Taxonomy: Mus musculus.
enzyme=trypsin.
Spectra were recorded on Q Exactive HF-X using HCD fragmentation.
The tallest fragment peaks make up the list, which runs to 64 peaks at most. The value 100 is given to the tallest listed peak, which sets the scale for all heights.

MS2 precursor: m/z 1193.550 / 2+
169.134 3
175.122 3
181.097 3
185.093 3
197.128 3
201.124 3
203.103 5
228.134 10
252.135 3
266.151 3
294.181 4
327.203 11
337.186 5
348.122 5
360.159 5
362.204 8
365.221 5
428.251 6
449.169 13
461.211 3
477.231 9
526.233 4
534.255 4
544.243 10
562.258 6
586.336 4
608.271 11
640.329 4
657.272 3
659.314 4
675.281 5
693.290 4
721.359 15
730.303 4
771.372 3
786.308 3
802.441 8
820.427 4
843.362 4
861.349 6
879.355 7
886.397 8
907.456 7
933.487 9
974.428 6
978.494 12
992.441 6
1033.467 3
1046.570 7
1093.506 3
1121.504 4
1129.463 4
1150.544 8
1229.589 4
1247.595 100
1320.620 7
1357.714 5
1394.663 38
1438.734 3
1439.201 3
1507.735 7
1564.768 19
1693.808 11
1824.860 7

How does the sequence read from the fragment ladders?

Precursor at m/z 1193.550 and 2+, hence neutral mass 2385.085 Da.

y series read C-terminus first; origin at water plus a proton (19.018):
y ion 362.204: +343.186 = a gap, not read here
y ion 477.231: +115.027 = D
y ion 608.271: +131.040 = M
y ion 721.359: +113.088 = L/I
y ion 820.427: +99.068 = V
y ion 907.456: +87.029 = S
y ion 978.494: +71.038 = A
y ion 1093.506: +115.012 = D
y ion 1150.544: +57.038 = G
y ion 1247.595: +97.051 = P
y ion 1394.663: +147.068 = F
y ion 1507.735: +113.072 = L/I
y ion 1564.768: +57.033 = G
y ion 1693.808: +129.040 = E
y ion 1824.860: +131.052 = M
Whole peptide (MH+) minus the last y ion: 561.23 = a gap, not read here

b ladder, read from the N-terminal end, beginning with a proton (1.007):
b2 203.103: +202.096 = possibly A + M, or C + V, or T + T (order not shown)
b4 449.169: +246.066 = possibly D + M (order not shown)
b5 562.258: +113.089 = L/I
b6 693.290: +131.032 = M
b ion 879.355: +186.065 = possibly W, or A + D, or E + G (order not shown)
b ion 992.441: +113.086 = L/I

Reading, N- to C-terminus: <202.096><246.066>LMEGLFPGDASVLMD<343.186> (unresolved stretches are given as masses). Mass does not tell L from I, so L stands for either.

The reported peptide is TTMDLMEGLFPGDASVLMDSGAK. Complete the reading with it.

- TT: calculated 202.095, observed 202.096
- MD: calculated 246.067, observed 246.066
- SGAK: calculated 343.186, observed 343.186
Calculated mass 2385.090 Da; observed 2385.085 Da.

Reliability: almost certain, 99%
Interpreted peaks: 362.204: y4 | 477.231: y5 | 608.271: y6 | 721.359: y7 | 820.427: y8 | 907.456: y9 | 978.494: y10 | 1093.506: y11 | 1150.544: y12 | 1247.595: y13 | 1394.663: y14 | 1507.735: y15 | 1564.768: y16 | 1693.808: y17 | 1824.860: y18 | 203.103: b2 | 449.169: b4 | 562.258: b5 | 693.290: b6 | 879.355: b8 | 992.441: b9 | 201.124: y2-NH3 | 1229.589: y13-H2O | 185.093: b2-H2O | 544.243: b5-H2O | 675.281: b6-H2O | 861.349: b8-H2O | 974.428: b9-H2O | 1121.504: b10-H2O | 348.122: TMD internal | 360.159: MDL internal | 461.211: TMDL internal